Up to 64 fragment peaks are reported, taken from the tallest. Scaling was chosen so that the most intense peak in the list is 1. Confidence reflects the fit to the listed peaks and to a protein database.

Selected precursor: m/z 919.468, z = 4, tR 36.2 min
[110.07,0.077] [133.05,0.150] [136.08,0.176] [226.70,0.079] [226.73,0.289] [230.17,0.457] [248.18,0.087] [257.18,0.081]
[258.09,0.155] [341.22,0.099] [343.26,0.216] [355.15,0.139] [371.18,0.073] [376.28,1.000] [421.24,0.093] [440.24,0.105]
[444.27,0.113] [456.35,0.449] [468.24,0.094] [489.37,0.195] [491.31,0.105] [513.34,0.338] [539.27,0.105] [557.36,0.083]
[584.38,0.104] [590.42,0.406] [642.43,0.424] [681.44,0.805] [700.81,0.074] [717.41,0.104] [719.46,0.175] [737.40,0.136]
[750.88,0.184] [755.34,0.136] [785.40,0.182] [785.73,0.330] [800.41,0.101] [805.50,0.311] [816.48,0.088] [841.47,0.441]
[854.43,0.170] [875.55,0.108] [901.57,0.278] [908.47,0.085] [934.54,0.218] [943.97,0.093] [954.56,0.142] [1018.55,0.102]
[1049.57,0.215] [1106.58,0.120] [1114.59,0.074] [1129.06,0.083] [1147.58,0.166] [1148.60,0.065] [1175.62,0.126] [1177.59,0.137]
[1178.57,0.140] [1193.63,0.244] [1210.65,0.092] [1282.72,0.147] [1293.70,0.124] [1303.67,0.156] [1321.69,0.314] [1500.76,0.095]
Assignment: (+229.16)-LIWYEDGSQPPC(+57.02)LASEVGTNNC(+57.02)IC(+57.02)PAHK(+229.16)
Posterior probability: 99%
Modified residues: a TMT 6/10/11-plex tag on the N-terminus, carbamidomethylation on C12, carbamidomethylation on C22, carbamidomethylation on C24 and a TMT 6/10/11-plex tag on K28
Formula: C154[13C]8H250N40[15N]2O49S3
Monoisotopic mass: 3673.7733 Da
Backbone bonds with an ion: 20 of 27
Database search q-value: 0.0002
Protein match: Serine decarboxylase (SDC, Q9MA74)
Location: 455-482
Measured neutral mass: 3673.843 Da
Interpreted peaks:
immonium H: 110.07
immonium C(cam): 133.05
immonium Y: 136.08
intact tag: 230.17
y2²⁺: 257.18
PC(+57.02) internal: 258.09
y4²⁺: 341.22
b1: 343.26
PPC(+57.02) internal: 355.15
PC(+57.02)L internal: 371.18
y1: 376.28
y5²⁺: 421.24
b2: 456.35
PPC(+57.02)L internal: 468.24
y2: 513.34
PPC(+57.02)LA internal: 539.27
y3: 584.38
b3: 642.43
y4: 681.44
y11²⁺: 750.88
y19³⁺: 785.40
y19³⁺ iso1: 785.73
y12²⁺: 800.41
b4: 805.50
y5: 841.47
b5: 934.54
y15²⁺: 943.97
y6: 954.56
b6: 1049.57
b7: 1106.58
y7: 1114.59
y18²⁺: 1129.06
b8-H2O: 1175.62
y19²⁺: 1177.59
b8: 1193.63
a9: 1293.70
b9-H2O: 1303.67
b9: 1321.69
y11: 1500.76
Probable second peptide in the scan: (+229.16)-ETGSLVSDEPWEC(+57.02)MDSTIDK(+229.16) (3+, m/z 919.78): y2 491.31, b5 717.41, b6 816.48, b8 1018.55, b9 1147.58

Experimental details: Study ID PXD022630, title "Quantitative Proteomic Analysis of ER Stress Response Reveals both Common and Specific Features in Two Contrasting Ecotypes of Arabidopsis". The biological material was derived from Arabidopsis thaliana. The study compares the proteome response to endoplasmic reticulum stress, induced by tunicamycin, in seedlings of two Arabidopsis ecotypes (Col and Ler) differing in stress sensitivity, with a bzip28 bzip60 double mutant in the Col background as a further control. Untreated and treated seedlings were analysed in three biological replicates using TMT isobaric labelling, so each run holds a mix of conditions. The sample: material: whole seedlings. The digest was prepared with trypsin. The measurements used Q Exactive as the mass spectrometer and HCD for fragmentation.